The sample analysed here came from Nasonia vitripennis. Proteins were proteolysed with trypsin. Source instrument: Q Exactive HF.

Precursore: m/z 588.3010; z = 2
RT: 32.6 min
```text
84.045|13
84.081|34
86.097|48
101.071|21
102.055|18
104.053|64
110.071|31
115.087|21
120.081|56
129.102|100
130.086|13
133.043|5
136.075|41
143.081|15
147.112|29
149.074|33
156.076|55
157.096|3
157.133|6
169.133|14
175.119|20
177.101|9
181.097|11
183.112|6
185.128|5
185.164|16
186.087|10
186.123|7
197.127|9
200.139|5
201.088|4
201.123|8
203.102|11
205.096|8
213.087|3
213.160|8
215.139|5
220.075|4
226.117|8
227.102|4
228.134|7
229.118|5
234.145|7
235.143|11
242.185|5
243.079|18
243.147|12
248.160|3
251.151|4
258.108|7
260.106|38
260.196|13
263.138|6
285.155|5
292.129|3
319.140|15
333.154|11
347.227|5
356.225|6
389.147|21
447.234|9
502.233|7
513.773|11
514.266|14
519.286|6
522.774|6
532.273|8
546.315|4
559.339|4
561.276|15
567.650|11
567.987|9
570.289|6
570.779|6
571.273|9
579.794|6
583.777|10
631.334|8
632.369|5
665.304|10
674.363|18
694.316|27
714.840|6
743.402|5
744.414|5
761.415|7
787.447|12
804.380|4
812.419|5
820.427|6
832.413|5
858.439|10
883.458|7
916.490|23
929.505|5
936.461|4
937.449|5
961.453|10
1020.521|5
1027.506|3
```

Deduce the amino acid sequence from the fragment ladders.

The precursor's neutral mass is 1174.587 Da, given m/z 588.3010 and charge 2+.

y series (read from the C-terminus; start 19.018, water plus a proton):
y1 156.076: +137.058 = H
y2 319.140: +163.064 = Y
y3 447.234: +128.094 = K
y4 561.276: +114.042 = N
y5 674.363: +113.087 = L/I
y6 787.447: +113.084 = L/I
y7 916.490: +129.043 = E
The whole peptide (MH+) lies 259.10 above the last y ion, matching a gap, perhaps C(+57.02) + V, or M + Q

Start at 1.007 (a proton) and follow the b series from the N-terminus:
b2 260.106: +259.099 = a gap, perhaps C(+57.02) + V, or M + Q
b3 389.147: +129.041 = E
b4 502.233: +113.086 = L/I
b 1020.521: +518.288 = residues not identified by this step
The whole peptide (MH+ - H2O) lies 137.06 above the last b ion, matching H

Together the steps give [259.099]ELLNKYH, with each open stretch written as its mass. L is written for L/I.

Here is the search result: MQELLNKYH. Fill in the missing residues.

259.099: MQ, 259.099 by calculation
The whole peptide comes to 1174.580 Da, against 1174.587 measured.

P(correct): 0.90
Ion assignments:
84.045  imm(E-H2O)
84.081  imm(K-NH3)
86.097  imm(L/I)
101.071  imm(Q)
102.055  imm(E)
104.053  imm(M)
110.071  imm(H)
136.075  imm(Y)
156.076  y1
243.079  b2-NH3
260.106  b2
319.140  y2
389.147  b3
447.234  y3
502.233  b4
513.773  y8-H2O++
514.266  y8-NH3++
522.774  y8++
561.276  y4
674.363  y5
787.447  y6
916.490  y7
1020.521  b8
1027.506  y8-NH3